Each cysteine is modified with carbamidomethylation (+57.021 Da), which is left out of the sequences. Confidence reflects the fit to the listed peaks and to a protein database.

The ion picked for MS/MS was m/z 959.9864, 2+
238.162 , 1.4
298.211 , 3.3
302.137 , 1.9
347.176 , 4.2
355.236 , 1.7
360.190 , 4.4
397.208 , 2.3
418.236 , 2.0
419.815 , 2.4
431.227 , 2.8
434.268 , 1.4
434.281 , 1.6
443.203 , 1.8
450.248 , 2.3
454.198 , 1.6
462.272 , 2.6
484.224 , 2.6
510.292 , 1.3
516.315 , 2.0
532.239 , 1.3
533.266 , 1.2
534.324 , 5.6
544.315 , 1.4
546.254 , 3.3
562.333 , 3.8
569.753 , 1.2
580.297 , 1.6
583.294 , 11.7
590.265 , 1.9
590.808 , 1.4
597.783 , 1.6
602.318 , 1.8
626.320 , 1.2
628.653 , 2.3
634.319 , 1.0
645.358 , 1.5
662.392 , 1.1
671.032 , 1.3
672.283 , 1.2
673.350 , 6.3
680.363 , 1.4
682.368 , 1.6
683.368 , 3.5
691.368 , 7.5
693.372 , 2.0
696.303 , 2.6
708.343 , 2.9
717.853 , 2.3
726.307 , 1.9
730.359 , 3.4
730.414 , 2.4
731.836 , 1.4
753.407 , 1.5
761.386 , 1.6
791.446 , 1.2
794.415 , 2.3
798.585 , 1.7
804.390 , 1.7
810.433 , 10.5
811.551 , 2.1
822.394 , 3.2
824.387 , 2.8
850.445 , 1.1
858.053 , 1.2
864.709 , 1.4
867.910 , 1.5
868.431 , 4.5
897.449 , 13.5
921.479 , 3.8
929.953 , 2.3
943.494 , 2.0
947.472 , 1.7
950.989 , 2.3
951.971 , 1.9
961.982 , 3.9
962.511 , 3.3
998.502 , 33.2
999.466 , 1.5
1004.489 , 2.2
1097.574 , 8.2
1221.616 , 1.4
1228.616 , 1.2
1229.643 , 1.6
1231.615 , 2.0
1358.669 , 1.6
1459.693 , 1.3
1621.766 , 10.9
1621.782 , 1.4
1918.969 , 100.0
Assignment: ALLYTEMVTSGAVVHGDR (0.99)
Chemical formula: C83H135N23O27S | Monoisotopic mass: 1917.9618 Da | Precursor error: -1.9 ppm | Intensity explained: 63% | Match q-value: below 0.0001 | Precursor neutral mass: 1917.958 Da | Stretches of unproven order: A1-L2, Y4-T5, H15-R18
Peak identities: {"298.21": "b3", "484.22": "y4", "544.32": "b5-H2O", "562.33": "b5", "583.29": "y5", "673.35": "b6-H2O", "682.37": "y6", "691.37": "b6", "753.41": "y7", "794.42": "a7", "804.39": "b7-H2O", "810.43": "y8", "822.39": "b7", "867.91": "y16^2", "897.45": "y9", "921.48": "b8", "950.99": "precursor-H2O^2", "998.50": "y10", "1097.57": "y11", "1228.62": "y12", "1621.77": "y15", "1918.97": "precursor"}

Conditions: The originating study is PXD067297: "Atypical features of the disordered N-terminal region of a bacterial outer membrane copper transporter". Sample from Caulobacter vibrioides NA1000. Recorded for this sample: strain: NA1000; medium: PYE. The enzyme used for digestion was trypsin. The instrument was timsTOF Pro.